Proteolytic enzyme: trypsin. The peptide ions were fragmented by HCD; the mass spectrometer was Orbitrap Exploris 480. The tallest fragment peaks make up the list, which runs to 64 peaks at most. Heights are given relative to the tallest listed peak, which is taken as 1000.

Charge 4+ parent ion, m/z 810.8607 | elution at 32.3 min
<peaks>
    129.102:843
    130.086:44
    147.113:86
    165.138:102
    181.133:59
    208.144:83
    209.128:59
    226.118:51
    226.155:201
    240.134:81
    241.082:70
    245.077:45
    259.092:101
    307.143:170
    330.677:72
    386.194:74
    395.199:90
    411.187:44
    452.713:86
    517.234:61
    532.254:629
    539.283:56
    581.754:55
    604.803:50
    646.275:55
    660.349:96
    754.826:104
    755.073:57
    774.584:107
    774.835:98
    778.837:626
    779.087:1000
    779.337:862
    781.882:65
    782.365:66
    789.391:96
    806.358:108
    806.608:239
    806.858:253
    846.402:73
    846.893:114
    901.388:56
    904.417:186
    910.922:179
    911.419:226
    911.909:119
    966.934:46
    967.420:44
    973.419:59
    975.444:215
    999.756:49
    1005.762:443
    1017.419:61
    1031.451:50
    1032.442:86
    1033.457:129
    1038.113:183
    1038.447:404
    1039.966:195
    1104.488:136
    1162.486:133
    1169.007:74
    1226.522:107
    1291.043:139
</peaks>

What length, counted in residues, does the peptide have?
26 residues.

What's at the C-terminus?
K = lysine.

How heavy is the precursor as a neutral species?
Applying (m/z − 1.00728) × 4 yields 3239.414 Da.

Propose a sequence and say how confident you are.
KPPTDEQQQRPQEEEEEEEDEKPQC(+57.02)K 99%

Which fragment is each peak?
y1-18 = 129.102; y1-17 = 130.086; y1 = 147.113; b2-18 = 208.144; b2-17 = 209.128; int. PQ = 226.118; b2 = 226.155; int. EE-18 = 241.082; int. DE = 245.077; int. EE = 259.092; y2 = 307.143; y5^2+ = 330.677; y6-18^2+ = 386.194; y6^2+ = 395.199; int. PPTD = 411.187; y7^2+ = 452.713; y8^2+ = 517.234; y4 = 532.254; b5 = 539.283; y9^2+ = 581.754; b10^2+ = 604.803; y10^2+ = 646.275; y5 = 660.349; y25^4+ = 778.837; y25^4+ isotope = 779.087; y25^4+ 2nd isotope = 779.337; b13^2+ = 781.882; y6 = 789.391; precursor-18^4+ = 806.358; precursor-17^4+ = 806.608; precursor-17^4+ isotope = 806.858; b14^2+ = 846.402; y21^3+ = 901.388; y7 = 904.417; b15^2+ = 910.922; b15^2+ isotope = 911.419; b16-17^2+ = 966.934; y23^3+ = 973.419; b16^2+ = 975.444; y24^3+ = 1005.762; b17-17^2+ = 1031.451; y8 = 1033.457; y25^3+ = 1038.113; y25^3+ isotope = 1038.447; b17^2+ = 1039.966; b18^2+ = 1104.488; b19^2+ = 1169.007; b20^2+ = 1226.522; b21^2+ = 1291.043